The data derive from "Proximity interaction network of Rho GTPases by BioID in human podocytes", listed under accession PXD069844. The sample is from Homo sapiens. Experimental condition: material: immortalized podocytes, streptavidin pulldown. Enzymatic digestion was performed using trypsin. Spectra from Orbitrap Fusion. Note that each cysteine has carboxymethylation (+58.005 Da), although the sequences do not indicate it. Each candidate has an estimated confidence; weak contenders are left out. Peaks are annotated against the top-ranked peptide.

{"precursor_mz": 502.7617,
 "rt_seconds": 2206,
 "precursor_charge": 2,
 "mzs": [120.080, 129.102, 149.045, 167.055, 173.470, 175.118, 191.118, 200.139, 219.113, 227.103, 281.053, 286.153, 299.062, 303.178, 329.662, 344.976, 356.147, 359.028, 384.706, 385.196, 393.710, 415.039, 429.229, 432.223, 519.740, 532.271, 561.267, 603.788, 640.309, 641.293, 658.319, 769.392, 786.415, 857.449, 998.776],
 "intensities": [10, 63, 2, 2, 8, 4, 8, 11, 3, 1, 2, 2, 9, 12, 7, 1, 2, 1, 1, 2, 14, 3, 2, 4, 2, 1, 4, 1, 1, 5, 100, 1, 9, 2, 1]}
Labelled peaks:
mz,ion
658.319,y5+
393.710,y6++
303.178,y2+
200.139,AK internal
120.080,imm(F)
786.415,y6+
191.118,a2+
329.662,y5++
641.293,y5-NH3+
175.118,y1+
432.223,y3+
561.267,y4+
219.113,b2+
857.449,y7+
385.196,y6-NH3++
356.147,PEE internal
429.229,y7++
286.153,y2-NH3+
640.309,y5-H2O+
227.103,PE internal
384.706,y6-H2O++
769.392,y6-NH3+
Rank 1: FAKPEEQR
Probability: 0.99
PTMs: none; Theoretical neutral mass: 1003.5087 Da; Share of listed intensity explained: 68%; Organism: Homo sapiens; Residues the ladder does not order: none